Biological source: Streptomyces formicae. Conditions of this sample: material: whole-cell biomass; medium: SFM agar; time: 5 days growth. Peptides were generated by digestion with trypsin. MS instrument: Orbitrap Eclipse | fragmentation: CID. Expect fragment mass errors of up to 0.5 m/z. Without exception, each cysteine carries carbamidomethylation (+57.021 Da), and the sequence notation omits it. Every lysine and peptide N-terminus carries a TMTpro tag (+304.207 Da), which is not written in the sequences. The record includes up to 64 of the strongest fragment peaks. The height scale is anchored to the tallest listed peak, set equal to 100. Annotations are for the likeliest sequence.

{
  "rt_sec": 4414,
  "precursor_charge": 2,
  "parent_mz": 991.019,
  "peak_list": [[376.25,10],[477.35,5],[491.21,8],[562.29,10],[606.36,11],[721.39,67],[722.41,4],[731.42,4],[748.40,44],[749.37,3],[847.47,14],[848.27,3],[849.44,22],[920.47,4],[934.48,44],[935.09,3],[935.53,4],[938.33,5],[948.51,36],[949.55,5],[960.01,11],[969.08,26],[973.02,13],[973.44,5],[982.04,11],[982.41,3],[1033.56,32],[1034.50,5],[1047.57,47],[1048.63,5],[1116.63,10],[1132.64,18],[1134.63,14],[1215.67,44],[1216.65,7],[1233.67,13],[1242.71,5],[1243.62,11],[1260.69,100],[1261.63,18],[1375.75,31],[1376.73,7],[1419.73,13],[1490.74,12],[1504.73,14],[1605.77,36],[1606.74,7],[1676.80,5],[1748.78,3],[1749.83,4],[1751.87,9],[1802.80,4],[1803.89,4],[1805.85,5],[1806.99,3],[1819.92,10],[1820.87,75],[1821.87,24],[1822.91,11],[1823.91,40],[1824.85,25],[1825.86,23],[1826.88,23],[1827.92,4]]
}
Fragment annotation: 491.21: y5, 562.29: y6, 748.40: y7, 847.47: y8, 934.48: y9, 1033.56: y10, 1132.64: y11, 1260.69: y12, 1375.75: y13, 1504.73: y14, 1605.77: y15, 376.25: b1, 477.35: b2, 606.36: b3, 721.39: b4, 849.44: b5, 948.51: b6, 1047.57: b7, 1134.63: b8, 1233.67: b9, 1419.73: b10, 1490.74: b11, 1749.83: b14, 731.42: y7-NH3, 1242.71: y12-H2O, 1243.62: y12-NH3, 1116.63: b8-H2O, 1215.67: b9-H2O, 920.47: a6, 982.04: precursor-H2O++, 722.41: b4 isotope, 749.37: y7 isotope, 848.27: y8 isotope, 949.55: b6 isotope, 1034.50: y10 isotope, 1048.63: b7 isotope, 1261.63: y12 isotope, 1376.73: y13 isotope, 1606.74: y15 isotope
Assignment: ATEDQVVSVWAGTTGR [99%]
Mods: only the fixed ones; Elemental formula: C79[13C]7H138N22[15N]2O29; Share of listed intensity explained: 69%; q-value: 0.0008; Protein: ATP synthase subunit alpha (atpA, A0A291QG55); Protein positions: 441-456; Precursor neutral mass: 1980.023 Da; Peptide ends: one end was not made by the enzyme; Stretches of unproven order: G12-T14, G15-R16